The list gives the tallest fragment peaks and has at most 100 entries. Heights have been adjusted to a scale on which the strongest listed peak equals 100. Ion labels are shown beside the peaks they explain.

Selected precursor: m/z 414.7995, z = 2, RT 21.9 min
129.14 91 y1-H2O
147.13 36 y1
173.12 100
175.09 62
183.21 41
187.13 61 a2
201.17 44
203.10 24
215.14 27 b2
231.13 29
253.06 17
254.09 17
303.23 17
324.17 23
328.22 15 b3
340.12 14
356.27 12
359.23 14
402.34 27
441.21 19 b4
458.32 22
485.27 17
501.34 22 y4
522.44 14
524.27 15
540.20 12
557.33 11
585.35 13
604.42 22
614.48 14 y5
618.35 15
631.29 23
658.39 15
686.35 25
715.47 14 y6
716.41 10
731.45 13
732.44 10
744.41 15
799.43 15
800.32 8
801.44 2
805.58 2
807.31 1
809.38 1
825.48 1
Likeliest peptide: LTILIKK
Estimated probability: 0.95
Not ruled out: n/a
Mods: none
Elemental formula: C40H77N9O9
Calculated monoisotopic mass: 827.5844 Da
Precursor mass error: +0.0 ppm
Cleavages seen: 5 of 6
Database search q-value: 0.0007
Residues the ladder does not order: I5-K6

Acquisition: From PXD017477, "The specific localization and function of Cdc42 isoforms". The sample originates from Homo sapiens. Experimental condition: strain: HEK; material: cell lysate; extract: GFP-Trap immunoprecipitation, on-bead trypsin/LysC digest; time: 2 days after transfection. Proteolysis was carried out with trypsin. Acquired on Orbitrap Fusion with HCD. Fragment m/z values are accurate only to about 0.5.